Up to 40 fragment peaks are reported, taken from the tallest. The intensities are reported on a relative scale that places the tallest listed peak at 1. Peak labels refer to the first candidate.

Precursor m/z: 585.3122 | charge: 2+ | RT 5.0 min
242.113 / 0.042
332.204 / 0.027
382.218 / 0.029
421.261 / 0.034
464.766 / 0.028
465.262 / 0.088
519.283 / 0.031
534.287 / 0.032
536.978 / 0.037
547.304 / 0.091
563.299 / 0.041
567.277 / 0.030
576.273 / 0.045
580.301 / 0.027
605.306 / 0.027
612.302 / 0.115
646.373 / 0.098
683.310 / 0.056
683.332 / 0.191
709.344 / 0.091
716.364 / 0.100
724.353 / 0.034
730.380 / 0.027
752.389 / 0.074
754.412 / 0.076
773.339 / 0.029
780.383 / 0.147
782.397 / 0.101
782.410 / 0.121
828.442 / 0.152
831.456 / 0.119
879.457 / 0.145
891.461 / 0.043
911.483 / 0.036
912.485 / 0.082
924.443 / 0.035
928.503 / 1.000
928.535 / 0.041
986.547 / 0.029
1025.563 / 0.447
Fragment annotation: 547.304: y5, 646.373: y6 +V, 831.456: y8 +GQ, 928.503: y9 +P, 464.766: y9²⁺, 1025.563: y10 +P, 242.113: b2 +[+57.0215]-SP, 724.353: b7, 924.443: b9 +EA, 911.483: y9-NH3, 605.306: b6-H2O
Interpretation: [+57.0215]-SPPGQVTEAVK
Probability correct: 80%
Could also be: another sequence or form [20%]

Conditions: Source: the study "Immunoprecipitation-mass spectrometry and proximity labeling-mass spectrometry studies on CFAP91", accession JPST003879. The sample originates from Mus musculus. The sample: method: nanoLC-MS/MS, timsTOF Pro. Proteins were subjected to digestion with trypsin.